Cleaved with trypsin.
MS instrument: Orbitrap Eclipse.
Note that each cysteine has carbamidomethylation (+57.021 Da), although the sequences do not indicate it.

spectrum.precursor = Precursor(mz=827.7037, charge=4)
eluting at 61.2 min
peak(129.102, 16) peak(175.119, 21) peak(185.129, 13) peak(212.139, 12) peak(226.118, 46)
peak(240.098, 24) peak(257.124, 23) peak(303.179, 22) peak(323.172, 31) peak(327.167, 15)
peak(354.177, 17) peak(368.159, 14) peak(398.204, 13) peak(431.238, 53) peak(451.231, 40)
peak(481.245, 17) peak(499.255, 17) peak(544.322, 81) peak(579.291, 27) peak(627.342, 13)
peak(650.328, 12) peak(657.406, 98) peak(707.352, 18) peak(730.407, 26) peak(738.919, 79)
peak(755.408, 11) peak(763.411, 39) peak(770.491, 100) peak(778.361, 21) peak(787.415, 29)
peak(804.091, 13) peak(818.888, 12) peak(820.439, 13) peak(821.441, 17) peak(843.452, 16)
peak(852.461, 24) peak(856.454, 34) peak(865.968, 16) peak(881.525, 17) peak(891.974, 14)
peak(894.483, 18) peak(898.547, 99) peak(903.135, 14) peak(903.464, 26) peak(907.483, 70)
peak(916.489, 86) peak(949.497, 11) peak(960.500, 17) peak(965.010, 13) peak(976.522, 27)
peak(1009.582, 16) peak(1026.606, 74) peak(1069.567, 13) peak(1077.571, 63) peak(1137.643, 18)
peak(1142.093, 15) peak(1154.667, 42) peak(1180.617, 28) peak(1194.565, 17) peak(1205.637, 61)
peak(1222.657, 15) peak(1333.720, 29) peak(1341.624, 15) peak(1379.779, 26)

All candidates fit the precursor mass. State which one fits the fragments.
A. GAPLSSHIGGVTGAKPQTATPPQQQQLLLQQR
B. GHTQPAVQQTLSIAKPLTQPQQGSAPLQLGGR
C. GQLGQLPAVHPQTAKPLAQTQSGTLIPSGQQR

Result: A, GAPLSSHIGGVTGAKPQTATPPQQQQLLLQQR.

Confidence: 99%
Peaks accounted for:
770.491 → y6+
898.547 → y7+
657.406 → y5+
916.489 → b20++
544.322 → y4+
738.919 → y12++
1026.606 → y8+
907.483 → b20-H2O++
1077.571 → b12+
1205.637 → b14+
431.238 → y3+
226.118 → b3+
1154.667 → y9+
451.231 → int. PPQQ
763.411 → b8+
323.172 → int. PPQ
1333.720 → b15+
579.291 → int. PPQQQ
976.522 → b11+
730.407 → y12-NH3++
1379.779 → y11+
257.124 → int. QQ
303.179 → y2+
175.119 → y1+
1137.643 → y9-NH3+
707.352 → int. PPQQQQ
821.441 → b18-H2O++
499.255 → int. PQTAT
881.525 → y7-NH3+
354.177 → int. PQQ
1009.582 → y8-NH3+
865.968 → b19++
327.167 → int. PQT
965.010 → b21++
804.091 → b25+++
820.439 → b9+
398.204 → int. PQTA
650.328 → b7+